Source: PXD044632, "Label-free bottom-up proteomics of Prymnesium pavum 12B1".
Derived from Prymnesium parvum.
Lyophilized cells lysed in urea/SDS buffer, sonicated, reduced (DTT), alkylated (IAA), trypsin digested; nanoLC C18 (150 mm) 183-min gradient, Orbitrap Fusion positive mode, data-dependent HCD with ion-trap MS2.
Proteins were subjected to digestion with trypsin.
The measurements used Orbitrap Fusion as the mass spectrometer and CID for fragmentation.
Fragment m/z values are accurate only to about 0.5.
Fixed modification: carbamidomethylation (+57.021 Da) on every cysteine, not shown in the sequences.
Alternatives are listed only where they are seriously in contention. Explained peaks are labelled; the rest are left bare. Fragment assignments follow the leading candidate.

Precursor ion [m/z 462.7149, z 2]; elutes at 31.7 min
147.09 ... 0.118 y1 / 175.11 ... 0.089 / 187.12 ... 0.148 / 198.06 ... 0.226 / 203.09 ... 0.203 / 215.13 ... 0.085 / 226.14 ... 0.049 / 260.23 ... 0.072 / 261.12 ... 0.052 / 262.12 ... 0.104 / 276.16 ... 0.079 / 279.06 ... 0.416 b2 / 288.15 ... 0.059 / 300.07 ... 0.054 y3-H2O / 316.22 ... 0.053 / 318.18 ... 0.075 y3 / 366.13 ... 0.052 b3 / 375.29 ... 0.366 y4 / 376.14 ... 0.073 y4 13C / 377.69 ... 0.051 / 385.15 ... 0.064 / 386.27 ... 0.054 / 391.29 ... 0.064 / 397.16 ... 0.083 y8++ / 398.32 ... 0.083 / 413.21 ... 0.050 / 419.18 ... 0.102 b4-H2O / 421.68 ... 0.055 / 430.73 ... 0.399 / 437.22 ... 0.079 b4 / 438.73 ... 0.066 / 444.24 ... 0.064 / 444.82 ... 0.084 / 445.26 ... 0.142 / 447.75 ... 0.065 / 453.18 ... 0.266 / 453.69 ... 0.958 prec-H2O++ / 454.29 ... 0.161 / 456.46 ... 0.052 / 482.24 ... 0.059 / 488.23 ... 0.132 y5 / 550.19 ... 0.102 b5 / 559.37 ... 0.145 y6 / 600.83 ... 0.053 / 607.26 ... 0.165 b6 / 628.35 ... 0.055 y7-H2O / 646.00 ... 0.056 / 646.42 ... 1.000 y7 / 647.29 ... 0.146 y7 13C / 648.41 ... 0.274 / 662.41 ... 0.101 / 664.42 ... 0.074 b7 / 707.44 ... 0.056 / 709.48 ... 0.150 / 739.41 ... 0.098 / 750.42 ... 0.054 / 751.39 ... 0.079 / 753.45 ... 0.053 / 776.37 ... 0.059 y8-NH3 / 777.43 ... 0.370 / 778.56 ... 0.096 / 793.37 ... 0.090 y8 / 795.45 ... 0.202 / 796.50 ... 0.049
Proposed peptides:
- MM(+15.99)SALGGNK 90%
- M(+15.99)MSALGGNK 5%
Chemical formula: C36H65N11O13S2; Calculated mass: 923.4205 Da; Measured neutral mass: 923.415 Da; Order taken from the database: none